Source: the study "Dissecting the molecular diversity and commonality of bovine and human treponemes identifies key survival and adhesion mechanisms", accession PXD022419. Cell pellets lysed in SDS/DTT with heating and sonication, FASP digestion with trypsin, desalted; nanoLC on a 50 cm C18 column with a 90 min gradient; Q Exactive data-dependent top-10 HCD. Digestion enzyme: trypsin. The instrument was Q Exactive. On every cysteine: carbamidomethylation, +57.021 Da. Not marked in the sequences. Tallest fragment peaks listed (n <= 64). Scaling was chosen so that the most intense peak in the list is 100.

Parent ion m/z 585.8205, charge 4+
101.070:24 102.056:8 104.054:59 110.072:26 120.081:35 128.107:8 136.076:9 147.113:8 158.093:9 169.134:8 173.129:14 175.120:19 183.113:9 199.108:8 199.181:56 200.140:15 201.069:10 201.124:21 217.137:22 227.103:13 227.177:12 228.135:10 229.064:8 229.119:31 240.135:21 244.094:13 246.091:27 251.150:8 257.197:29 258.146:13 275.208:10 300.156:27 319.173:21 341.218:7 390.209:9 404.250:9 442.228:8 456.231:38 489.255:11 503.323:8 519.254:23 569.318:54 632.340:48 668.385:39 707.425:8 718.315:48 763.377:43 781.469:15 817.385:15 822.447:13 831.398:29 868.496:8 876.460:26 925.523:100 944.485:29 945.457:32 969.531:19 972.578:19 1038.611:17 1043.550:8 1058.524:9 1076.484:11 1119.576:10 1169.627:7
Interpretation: ILGERPYDVQMLGSLVLHSGR
Certainty: 99%
Chemical formula: C103H170N30O30S; Calculated mass: 2339.2420 Da; Mass error: +4.7 ppm; Share of listed intensity explained: 44%; Order not shown by the fragments: G3-D8, Q10-M11, S19-G20
Assigned peaks:
175.12,y1
319.17,y3
456.23,y4
569.32,y5
668.39,y6
781.47,y7
868.50,y8
925.52,y9
1038.61,y10
227.18,b2
944.49,b8
1043.55,b9
158.09,y1-NH3
199.18,a2
240.14,int(LGS-H2O)
258.15,int(LGS)
101.07,imm Q
102.06,imm E
104.05,imm M
110.07,imm H
136.08,imm Y
Probable second peptide in the scan: IDALPESGVLMLENTR/3 at m/z 586.64, with b2 229.12, b3 300.16, y3 390.21, y4 519.25, y5 632.34, y6 763.38, y7 876.46